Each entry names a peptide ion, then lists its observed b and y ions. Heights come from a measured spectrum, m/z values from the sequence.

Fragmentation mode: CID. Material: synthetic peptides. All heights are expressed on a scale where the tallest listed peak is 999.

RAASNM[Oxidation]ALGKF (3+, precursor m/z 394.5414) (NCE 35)
166.09 (219) [y1]
232.65 (73) [y4^2+]
250.63 (24) [b5^2+]
268.17 (73) [y5^2+]
294.18 (24) [y2]
299.18 (24) [b3]
324.15 (999) [b6^2+]
341.68 (171) [y6^2+]
351.20 (950) [y3]
359.67 (682) [b7^2+]
386.21 (122) [b4]
416.21 (463) [b8^2+]
444.72 (292) [b9^2+]
464.29 (731) [y4]
477.74 (24) [y9^2+]
500.26 (390) [b5]
508.77 (463) [b10^2+]
535.32 (512) [y5]
647.29 (97) [b6]
718.33 (73) [b7]

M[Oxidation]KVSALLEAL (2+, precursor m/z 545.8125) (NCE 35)
203.14 (70) [y2]
276.14 (20) [b2]
332.18 (60) [y3]
375.21 (30) [b3]
380.23 (70) [b7^2+]
445.27 (579) [y4]
462.24 (30) [b4]
472.29 (30) [y9^2+]
480.27 (999) [b9^2+]
533.28 (30) [b5]
558.35 (20) [y5]
629.39 (30) [y6]
646.36 (180) [b6]
716.42 (20) [y7]
759.44 (240) [b7]
815.49 (20) [y8]
888.49 (280) [b8]
959.52 (80) [b9]

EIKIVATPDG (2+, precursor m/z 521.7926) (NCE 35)
243.13 (80) [b2]
288.12 (999) [y3]
371.23 (20) [b3]
389.17 (579) [y4]
426.76 (10) [b8^2+]
460.20 (290) [y5]
484.31 (150) [b4]
559.27 (50) [y6]
583.38 (120) [b5]
654.42 (160) [b6]
672.36 (70) [y7]
755.47 (340) [b7]
800.45 (70) [y8]

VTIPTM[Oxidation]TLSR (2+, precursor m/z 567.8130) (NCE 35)
201.12 (40) [b2]
262.15 (20) [y2]
314.21 (20) [b3]
375.24 (10) [y3]
411.26 (559) [b4]
467.75 (549) [y8^2+]
476.28 (20) [y4]
518.28 (30) [y9^2+]
623.32 (20) [y5]
724.37 (20) [y6]
821.42 (999) [y7]
873.48 (10) [b8]
934.50 (110) [y8]

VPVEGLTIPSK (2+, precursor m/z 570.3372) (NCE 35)
197.13 (60) [b2]
234.14 (20) [y2]
296.20 (20) [b3]
331.20 (240) [y3]
425.24 (60) [b4]
444.28 (50) [y4]
472.28 (30) [y9^2+]
482.26 (20) [b5]
520.80 (999) [y10^2+]
545.33 (80) [y5]
595.34 (30) [b6]
658.41 (30) [y6]
696.39 (20) [b7]
715.43 (250) [y7]
809.48 (90) [b8]
844.48 (290) [y8]
943.55 (230) [y9]
1040.60 (50) [y10]

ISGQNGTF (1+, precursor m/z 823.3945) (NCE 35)
258.14 (10) [b3]
386.20 (113) [b4]
438.20 (144) [y4]
500.25 (185) [b5]
557.27 (113) [b6]
566.26 (124) [y5]
623.28 (999) [y6]
658.32 (556) [b7]
710.31 (134) [y7]

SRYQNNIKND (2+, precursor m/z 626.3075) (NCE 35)
244.14 (21) [b2]
248.09 (74) [y2]
359.18 (85) [y6^2+]
376.18 (308) [y3]
407.20 (32) [b3]
438.72 (32) [b7^2+]
489.27 (64) [y4]
502.77 (53) [b8^2+]
535.26 (74) [b4]
559.79 (701) [b9^2+]
582.79 (32) [y9^2+]
603.31 (42) [y5]
649.31 (74) [b5]
717.35 (32) [y6]
763.35 (202) [b6]
845.41 (21) [y7]
876.43 (999) [b7]
1004.53 (298) [b8]
1008.47 (11) [y8]

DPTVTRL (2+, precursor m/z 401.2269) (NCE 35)
132.10 (39) [y1]
213.09 (350) [b2]
288.20 (91) [y2]
295.19 (208) [y5^2+]
314.13 (246) [b3]
335.68 (221) [b6^2+]
343.71 (221) [y6^2+]
389.25 (999) [y3]
413.20 (104) [b4]
488.32 (389) [y4]
514.25 (39) [b5]
589.37 (493) [y5]
670.35 (78) [b6]